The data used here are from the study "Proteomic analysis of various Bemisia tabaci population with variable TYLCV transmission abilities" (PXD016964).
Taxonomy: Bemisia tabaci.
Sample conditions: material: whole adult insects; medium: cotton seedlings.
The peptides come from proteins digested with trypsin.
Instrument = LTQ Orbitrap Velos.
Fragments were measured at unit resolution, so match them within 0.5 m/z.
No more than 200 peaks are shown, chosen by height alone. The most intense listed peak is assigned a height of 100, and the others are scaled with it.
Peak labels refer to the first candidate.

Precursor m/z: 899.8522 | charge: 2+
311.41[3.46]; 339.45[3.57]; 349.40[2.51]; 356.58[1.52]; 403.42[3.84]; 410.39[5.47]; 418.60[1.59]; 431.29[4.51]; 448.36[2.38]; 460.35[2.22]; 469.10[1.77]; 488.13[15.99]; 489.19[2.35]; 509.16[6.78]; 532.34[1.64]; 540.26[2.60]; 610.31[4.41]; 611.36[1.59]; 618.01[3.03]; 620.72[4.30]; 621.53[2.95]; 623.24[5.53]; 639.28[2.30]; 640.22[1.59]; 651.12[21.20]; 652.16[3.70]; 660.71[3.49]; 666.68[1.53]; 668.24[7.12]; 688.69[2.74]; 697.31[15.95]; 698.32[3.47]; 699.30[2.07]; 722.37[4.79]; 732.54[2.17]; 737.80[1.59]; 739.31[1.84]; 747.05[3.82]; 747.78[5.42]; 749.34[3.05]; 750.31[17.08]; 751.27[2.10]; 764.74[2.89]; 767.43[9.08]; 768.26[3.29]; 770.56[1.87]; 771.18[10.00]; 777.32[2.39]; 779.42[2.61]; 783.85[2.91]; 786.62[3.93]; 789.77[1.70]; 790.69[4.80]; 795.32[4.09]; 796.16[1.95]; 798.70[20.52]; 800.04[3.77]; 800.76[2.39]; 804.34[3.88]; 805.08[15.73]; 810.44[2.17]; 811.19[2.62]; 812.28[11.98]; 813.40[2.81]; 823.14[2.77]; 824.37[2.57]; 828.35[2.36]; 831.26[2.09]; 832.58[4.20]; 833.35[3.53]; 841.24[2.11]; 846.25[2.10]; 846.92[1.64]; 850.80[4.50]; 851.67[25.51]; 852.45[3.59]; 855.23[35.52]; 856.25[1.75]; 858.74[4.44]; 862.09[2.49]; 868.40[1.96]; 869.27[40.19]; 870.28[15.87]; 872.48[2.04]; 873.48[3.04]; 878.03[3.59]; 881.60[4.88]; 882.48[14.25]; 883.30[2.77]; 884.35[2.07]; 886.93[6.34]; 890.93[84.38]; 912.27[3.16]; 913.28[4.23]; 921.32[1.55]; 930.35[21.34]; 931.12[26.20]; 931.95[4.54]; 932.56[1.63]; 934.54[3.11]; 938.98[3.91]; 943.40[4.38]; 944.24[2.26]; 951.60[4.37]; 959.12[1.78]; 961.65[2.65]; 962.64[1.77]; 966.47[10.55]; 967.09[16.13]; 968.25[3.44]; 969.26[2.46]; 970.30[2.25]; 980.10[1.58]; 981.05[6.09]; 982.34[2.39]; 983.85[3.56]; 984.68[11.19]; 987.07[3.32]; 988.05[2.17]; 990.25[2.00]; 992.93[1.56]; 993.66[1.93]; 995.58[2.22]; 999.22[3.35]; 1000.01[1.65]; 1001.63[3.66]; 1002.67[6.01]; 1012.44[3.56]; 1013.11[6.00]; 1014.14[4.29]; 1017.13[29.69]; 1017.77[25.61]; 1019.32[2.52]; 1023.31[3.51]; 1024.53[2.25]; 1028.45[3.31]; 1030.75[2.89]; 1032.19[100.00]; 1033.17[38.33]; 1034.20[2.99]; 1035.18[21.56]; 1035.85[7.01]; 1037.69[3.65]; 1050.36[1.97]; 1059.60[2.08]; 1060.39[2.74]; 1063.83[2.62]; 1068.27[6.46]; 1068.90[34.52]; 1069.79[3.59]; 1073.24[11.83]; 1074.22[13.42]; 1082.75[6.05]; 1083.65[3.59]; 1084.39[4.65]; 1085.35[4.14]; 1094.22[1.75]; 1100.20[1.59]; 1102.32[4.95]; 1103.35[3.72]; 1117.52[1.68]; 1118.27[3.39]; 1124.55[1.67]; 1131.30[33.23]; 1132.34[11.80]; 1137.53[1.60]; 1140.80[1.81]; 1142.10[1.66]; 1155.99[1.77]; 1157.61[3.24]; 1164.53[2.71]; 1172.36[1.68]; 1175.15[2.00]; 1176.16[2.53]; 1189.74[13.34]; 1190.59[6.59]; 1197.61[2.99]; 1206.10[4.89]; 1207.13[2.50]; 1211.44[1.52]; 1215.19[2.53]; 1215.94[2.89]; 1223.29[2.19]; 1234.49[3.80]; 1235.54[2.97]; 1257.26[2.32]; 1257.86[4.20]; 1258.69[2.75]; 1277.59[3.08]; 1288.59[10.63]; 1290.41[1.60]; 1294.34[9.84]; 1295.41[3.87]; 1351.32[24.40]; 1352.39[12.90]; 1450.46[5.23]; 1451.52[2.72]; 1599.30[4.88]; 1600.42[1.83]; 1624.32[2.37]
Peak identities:
509.16  y4
610.31  y5
697.31  y6
812.28  y7
869.27  y8
1032.19  y9
1131.30  y10
1294.34  y11
1351.32  y12
1450.46  y13
668.24  b6
767.43  b7
930.35  b8
1102.32  b10
488.13  b5-NH3
651.12  b6-NH3
749.34  b7-H2O
750.31  b7-NH3
913.28  b8-NH3
1084.39  b10-H2O
890.93  parent-H2O 2+
489.19  b5-NH3 M+1
611.36  y5 M+1
652.16  b6-NH3 M+1
698.32  y6 M+1
751.27  b7-NH3 M+1
768.26  b7 M+1
813.40  y7 M+1
870.28  y8 M+1
1033.17  y9 M+1
1103.35  b10 M+1
1132.34  y10 M+1
1295.41  y11 M+1
1352.39  y12 M+1
1451.52  y13 M+1
Proposed peptides:
- QAC(mmts)VGYVYGDSTC(mmts)GQR 0.99
PTMs: methylthio (MMTS) blocking on C3 and methylthio (MMTS) blocking on C13
Theoretical neutral mass: 1797.6943 Da
Intensity explained: 41%
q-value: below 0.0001
Source protein: Sterol carrier protein 2 (BEMITA_LOCUS4304, A0A9P0F0X0)
Protein's organism: Bemisia tabaci
Measured neutral mass: 1797.690 Da
Residues the ladder does not order: Q1-C3, C13-R16